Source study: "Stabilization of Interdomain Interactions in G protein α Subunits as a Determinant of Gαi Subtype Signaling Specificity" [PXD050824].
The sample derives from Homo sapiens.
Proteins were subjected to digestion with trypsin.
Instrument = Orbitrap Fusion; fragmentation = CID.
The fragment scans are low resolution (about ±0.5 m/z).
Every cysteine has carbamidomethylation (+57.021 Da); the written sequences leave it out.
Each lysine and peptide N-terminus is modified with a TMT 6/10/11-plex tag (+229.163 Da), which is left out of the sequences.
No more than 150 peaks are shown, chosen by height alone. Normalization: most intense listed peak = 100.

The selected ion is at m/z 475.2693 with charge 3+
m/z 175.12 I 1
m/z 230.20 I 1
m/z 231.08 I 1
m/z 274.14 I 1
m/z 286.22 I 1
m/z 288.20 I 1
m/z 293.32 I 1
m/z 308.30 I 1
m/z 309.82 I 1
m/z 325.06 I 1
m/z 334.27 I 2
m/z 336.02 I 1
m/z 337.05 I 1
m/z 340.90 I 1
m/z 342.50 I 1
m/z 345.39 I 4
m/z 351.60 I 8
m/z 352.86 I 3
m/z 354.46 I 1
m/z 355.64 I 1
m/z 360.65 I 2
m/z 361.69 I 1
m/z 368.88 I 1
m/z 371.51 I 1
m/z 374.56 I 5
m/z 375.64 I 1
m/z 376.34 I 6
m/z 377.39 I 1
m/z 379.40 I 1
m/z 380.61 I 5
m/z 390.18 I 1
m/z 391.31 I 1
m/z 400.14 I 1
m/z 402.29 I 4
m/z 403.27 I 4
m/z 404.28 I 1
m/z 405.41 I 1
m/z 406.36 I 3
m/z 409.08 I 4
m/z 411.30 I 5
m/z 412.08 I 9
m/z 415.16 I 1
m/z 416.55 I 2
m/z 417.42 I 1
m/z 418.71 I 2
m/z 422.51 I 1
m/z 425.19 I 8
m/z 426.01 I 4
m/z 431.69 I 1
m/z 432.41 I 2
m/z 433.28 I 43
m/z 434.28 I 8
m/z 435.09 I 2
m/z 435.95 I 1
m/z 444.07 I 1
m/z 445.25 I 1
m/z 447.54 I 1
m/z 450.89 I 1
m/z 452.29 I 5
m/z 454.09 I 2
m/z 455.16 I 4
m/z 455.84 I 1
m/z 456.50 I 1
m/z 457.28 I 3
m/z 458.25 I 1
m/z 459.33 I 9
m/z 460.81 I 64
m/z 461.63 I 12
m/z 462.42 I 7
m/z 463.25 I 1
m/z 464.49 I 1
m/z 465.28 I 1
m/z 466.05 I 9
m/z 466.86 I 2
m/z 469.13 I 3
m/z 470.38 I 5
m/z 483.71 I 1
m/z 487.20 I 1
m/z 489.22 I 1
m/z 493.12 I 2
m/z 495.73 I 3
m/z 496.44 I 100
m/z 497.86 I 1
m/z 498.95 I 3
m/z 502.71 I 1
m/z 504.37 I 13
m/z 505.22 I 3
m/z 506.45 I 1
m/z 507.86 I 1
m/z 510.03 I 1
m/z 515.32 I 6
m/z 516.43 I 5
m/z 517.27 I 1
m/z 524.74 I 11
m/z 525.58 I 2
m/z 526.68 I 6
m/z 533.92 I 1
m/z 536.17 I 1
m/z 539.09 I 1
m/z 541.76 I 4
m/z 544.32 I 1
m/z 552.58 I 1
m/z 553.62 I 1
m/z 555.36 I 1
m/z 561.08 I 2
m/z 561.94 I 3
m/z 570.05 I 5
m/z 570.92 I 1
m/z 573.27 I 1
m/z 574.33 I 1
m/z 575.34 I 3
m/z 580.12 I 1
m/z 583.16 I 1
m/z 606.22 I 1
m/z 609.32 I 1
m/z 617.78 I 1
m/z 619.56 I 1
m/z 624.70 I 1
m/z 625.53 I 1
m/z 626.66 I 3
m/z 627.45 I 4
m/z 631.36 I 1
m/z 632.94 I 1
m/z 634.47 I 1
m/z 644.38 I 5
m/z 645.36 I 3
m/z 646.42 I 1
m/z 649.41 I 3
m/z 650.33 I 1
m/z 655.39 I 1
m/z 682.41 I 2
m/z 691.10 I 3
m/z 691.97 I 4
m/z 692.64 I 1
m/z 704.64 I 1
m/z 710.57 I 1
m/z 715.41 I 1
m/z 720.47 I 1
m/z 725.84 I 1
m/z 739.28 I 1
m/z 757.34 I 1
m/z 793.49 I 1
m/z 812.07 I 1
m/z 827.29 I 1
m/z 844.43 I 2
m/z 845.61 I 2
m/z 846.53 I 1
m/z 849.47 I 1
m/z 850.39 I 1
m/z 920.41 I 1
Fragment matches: 351.60 [b5-H2O++]; 352.86 [y5++]; 376.34 [y1]; 377.39 [y1 13C]; 433.28 [y2]; 434.28 [y2 13C]; 460.81 [b7++]; 496.44 [b8++]; 504.37 [y3]; 505.22 [y3 13C]; 524.74 [b9++]; 575.34 [y4]; 649.41 [b4]; 650.33 [b4 13C]
Putative IDs:
1) SGQFAEAAGK	99%
PTMs: only the fixed ones
Formula: C57[13C]8H104N14[15N]2O19
Theoretical neutral mass: 1422.7873 Da
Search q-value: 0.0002
Protein match: Sperm-associated antigen 1 (SPAG1, Q07617)
Protein's organism: Homo sapiens
Precursor neutral mass: 1422.786 Da